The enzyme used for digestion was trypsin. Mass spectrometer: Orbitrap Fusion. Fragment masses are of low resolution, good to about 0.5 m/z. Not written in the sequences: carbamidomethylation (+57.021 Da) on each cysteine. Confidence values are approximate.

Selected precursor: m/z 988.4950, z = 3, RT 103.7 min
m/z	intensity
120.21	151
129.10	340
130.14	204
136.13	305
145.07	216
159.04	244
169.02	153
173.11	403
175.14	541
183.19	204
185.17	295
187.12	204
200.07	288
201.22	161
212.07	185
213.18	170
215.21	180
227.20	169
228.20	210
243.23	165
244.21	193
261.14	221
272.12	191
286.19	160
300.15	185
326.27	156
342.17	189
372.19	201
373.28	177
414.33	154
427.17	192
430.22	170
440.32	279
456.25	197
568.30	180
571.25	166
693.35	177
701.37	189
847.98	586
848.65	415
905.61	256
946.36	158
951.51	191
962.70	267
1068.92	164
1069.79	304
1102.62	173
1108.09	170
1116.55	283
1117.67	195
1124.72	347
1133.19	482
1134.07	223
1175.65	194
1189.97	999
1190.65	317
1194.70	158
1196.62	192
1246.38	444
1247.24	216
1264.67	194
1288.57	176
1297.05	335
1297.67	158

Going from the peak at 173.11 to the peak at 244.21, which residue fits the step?
The residue matching the gap of 71.10 is alanine (A), residue mass 71.04.

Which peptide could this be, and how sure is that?
TAAQTIIQTILDTRQDNEEEGSLFNR - 0.99

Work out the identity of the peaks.
120.21 (imm(F)), 145.07 (a2 or y2^2), 173.11 (b2), 175.14 (y1), 244.21 (b3), 272.12 (y2-17), 372.19 (b4), 456.25 (b5-17), 568.30 (b6-18), 693.35 (y6), 847.98 (y14^2), 905.61 (y15^2), 951.51 (y8), 1068.92 (y18^2), 1133.19 (y19^2), 1189.97 (y20^2), 1194.70 (y10), 1246.38 (y21^2), 1264.67 (b23^2), 1297.05 (y22^2)

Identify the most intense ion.
Peak m/z 1189.97 -> y20^2: the last 20 residues (IQTILDTRQDNEEEGSLFNR), charge 2+.

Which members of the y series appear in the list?
y1, y6, y8, y10, y14, y15, y18, y19, y20, y21 and y22.